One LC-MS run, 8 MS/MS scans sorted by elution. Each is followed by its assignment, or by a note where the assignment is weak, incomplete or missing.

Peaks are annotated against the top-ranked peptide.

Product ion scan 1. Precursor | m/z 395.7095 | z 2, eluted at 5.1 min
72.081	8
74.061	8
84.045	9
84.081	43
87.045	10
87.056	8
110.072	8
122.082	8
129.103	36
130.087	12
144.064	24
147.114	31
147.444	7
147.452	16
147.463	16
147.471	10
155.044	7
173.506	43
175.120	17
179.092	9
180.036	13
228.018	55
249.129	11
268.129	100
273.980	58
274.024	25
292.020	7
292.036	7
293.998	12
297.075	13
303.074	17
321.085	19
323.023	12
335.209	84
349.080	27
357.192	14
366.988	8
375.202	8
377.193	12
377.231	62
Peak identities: no assignments
Rank 1: not identified

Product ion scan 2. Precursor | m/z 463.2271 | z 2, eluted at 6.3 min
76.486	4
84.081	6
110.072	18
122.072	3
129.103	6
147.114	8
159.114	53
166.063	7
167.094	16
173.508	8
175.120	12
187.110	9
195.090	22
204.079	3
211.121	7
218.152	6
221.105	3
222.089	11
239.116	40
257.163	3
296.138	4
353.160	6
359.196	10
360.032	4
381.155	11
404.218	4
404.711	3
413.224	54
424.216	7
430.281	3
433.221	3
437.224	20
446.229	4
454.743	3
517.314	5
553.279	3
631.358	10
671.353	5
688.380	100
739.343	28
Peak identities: no assignments
Rank 1: no reliable match

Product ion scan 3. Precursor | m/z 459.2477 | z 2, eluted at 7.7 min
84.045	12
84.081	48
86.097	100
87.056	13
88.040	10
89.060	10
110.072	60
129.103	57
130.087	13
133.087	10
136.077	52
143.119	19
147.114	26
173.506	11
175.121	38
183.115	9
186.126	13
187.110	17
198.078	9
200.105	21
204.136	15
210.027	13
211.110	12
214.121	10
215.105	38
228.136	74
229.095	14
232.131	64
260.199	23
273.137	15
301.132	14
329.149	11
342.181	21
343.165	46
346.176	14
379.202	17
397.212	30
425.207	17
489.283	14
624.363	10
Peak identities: no assignments
Rank 1: no peptide assigned

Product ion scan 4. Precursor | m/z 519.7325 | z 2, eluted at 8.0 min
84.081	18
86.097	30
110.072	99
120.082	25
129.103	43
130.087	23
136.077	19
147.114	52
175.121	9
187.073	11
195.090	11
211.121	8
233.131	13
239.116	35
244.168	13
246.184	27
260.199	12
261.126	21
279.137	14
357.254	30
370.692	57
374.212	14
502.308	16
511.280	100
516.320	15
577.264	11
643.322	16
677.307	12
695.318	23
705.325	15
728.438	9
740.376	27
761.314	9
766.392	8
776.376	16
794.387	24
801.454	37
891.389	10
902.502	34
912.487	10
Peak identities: 175.12 (y1) | 577.26 (y5) | 705.33 (y7) | 891.39 (y9) | 120.08 (imm. F)
Rank 1: FGEGASGEER
ID confidence: 90%

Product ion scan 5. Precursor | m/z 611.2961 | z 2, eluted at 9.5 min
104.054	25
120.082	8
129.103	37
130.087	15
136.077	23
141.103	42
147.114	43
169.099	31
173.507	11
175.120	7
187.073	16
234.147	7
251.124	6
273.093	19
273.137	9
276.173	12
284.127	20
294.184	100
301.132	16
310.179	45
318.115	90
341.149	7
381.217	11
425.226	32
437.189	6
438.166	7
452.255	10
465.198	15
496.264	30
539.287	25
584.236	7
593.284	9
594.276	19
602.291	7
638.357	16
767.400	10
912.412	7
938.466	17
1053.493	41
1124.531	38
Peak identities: no assignments
Rank 1: no reliable match

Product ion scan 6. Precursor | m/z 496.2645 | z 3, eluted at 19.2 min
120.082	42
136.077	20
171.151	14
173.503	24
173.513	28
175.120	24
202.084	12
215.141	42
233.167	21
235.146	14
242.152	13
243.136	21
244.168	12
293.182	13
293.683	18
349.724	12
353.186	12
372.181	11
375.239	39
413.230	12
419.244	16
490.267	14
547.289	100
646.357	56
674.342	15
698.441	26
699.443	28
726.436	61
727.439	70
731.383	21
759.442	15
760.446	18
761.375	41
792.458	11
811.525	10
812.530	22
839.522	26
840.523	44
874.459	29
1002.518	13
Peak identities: 175.12 (y1) | 413.23 (y3) | 674.34 (y5) | 761.38 (y6) | 874.46 (y7) | 1002.52 (y8) | 243.14 (b2) | 372.18 (b3) | 215.14 (a2) | 120.08 (imm. F)
Rank 1: LEELQISNFTHR
ID confidence: 99%

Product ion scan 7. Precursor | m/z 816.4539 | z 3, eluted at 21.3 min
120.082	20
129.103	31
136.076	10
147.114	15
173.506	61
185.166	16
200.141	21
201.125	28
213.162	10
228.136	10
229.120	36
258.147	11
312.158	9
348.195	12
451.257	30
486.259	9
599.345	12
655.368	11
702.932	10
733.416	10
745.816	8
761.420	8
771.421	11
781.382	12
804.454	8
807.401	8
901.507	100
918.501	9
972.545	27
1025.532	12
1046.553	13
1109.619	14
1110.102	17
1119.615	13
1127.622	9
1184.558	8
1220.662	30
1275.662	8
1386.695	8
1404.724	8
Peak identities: no assignments
Rank 1: unassigned

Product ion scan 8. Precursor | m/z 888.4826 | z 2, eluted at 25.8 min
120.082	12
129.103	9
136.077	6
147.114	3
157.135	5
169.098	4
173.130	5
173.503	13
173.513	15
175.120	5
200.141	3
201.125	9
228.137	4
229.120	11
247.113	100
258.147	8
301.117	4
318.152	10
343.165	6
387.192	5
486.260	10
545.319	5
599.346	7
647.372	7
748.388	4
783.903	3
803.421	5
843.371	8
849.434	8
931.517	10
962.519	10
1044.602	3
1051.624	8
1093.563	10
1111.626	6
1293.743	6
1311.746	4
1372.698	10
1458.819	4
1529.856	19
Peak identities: no assignments
Rank 1: no reliable match

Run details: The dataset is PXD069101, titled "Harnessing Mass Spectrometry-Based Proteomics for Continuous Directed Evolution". The analysed material came from Saccharomyces cerevisiae. Conditions of this sample: method: nano C18 LC, Orbitrap Fusion DDA, label-free. The protein sample was treated with trypsin for digestion. Fragmentation: HCD.